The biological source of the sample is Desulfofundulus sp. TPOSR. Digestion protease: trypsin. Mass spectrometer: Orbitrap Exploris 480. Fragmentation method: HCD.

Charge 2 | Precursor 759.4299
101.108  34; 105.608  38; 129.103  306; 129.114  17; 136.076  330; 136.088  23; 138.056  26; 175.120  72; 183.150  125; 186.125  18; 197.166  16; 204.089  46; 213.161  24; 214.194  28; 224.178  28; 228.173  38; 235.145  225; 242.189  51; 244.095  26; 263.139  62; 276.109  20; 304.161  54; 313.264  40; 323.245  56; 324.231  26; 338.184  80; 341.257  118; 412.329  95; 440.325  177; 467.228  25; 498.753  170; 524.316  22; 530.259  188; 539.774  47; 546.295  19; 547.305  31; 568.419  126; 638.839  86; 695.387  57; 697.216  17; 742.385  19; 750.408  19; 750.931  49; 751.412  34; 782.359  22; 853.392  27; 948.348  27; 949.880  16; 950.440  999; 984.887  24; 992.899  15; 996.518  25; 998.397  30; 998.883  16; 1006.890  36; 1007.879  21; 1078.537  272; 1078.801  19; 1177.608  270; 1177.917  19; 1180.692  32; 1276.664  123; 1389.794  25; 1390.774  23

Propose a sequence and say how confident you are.
KLVVKPAWEEYR
Confidence in the match: 0.99

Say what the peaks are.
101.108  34 a1; 105.608  38 ?; 129.103  306 ?; 129.114  17 imm. R; 136.076  330 imm. Y; 136.088  23 ?; 138.056  26 ?; 175.120  72 y1; 183.150  125 ?; 186.125  18 ?; 197.166  16 ?; 204.089  46 ?; 213.161  24 LV internal; 214.194  28 a2; 224.178  28 b2-H2O; 228.173  38 VK internal; 235.145  225 ?; 242.189  51 b2; 244.095  26 ?; 263.139  62 ?; 276.109  20 ?; 304.161  54 ?; 313.264  40 a3; 323.245  56 b3-H2O; 324.231  26 b3-NH3; 338.184  80 y2; 341.257  118 b3; 412.329  95 a4; 440.325  177 b4; 467.228  25 y3; 498.753  170 ?; 524.316  22 ?; 530.259  188 ?; 539.774  47 y8++; 546.295  19 ?; 547.305  31 ?; 568.419  126 b5; 638.839  86 y10++; 695.387  57 y11++; 697.216  17 ?; 742.385  19 ?; 750.408  19 ?; 750.931  49 precursor-NH3++; 751.412  34 ?; 782.359  22 y5; 853.392  27 y6; 948.348  27 ?; 949.880  16 ?; 950.440  999 y7; 984.887  24 ?; 992.899  15 ?; 996.518  25 ?; 998.397  30 ?; 998.883  16 ?; 1006.890  36 ?; 1007.879  21 ?; 1078.537  272 y8; 1078.801  19 ?; 1177.608  270 y9; 1177.917  19 ?; 1180.692  32 b10; 1276.664  123 y10; 1389.794  25 ?; 1390.774  23 ?